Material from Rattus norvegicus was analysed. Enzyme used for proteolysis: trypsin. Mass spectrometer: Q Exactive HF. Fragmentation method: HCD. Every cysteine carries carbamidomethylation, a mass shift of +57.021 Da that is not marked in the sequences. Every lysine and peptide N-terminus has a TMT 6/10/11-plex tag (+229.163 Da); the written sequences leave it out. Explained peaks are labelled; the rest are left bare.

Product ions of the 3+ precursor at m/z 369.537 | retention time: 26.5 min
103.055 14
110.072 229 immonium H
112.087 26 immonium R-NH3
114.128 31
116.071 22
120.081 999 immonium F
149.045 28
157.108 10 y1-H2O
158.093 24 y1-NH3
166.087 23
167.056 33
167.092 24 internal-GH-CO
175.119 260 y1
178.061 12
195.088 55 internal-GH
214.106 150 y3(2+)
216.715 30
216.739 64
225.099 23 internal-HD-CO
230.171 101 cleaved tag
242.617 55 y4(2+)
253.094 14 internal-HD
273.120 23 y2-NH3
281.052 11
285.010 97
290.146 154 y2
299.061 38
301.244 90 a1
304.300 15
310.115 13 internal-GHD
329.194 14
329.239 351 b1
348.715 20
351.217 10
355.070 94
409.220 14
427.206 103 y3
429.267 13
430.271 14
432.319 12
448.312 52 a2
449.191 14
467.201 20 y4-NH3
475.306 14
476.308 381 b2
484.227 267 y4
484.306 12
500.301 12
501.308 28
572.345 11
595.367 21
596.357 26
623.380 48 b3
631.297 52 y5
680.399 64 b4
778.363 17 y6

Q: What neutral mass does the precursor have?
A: The m/z less the proton mass (1.00728), all multiplied by 3, is 1105.589 Da.

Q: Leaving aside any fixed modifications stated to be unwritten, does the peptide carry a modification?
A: No reportable modification.

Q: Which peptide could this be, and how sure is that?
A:
1. VFFGHDR - confident, 99%

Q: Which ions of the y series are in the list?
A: y1, y2, y3, y4, y5 and y6.